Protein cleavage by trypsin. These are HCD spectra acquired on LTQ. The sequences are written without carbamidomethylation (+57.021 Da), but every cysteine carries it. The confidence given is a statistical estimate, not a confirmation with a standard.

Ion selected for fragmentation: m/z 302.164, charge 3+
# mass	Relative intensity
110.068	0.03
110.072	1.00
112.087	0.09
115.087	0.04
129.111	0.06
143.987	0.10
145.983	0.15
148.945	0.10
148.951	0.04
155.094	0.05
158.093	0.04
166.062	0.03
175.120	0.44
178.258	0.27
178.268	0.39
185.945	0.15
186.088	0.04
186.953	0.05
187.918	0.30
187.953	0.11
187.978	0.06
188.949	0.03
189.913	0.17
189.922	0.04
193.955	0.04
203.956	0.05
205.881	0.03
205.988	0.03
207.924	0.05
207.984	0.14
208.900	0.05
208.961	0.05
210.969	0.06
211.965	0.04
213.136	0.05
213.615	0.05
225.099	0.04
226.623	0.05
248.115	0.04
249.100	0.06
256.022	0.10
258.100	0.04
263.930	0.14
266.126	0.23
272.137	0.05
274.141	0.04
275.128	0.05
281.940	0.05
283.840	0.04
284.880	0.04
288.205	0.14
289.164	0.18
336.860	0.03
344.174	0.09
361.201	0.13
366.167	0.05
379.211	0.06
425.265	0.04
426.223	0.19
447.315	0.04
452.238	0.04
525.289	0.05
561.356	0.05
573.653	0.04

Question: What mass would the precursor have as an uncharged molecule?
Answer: Evaluating 3 × (m/z − 1.00728) gives 903.470 Da.

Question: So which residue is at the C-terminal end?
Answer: It is arginine (R).

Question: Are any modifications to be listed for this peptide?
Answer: Modifications to report: none.

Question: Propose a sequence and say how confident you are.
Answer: HEIVHNR
Est. probability: 0.85
Not ruled out: something unlisted 0.15

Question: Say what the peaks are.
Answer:
| m/z | ion |
|---|---|
| 110.072 | Imm-H |
| 112.087 | Imm-R-NH3 |
| 158.093 | y1-NH3 |
| 175.120 | y1 |
| 213.615 | y3^2+ |
| 249.100 | b2-H2O |
| 272.137 | y2-NH3 |
| 289.164 | y2 |
| 426.223 | y3 |
| 525.289 | y4 |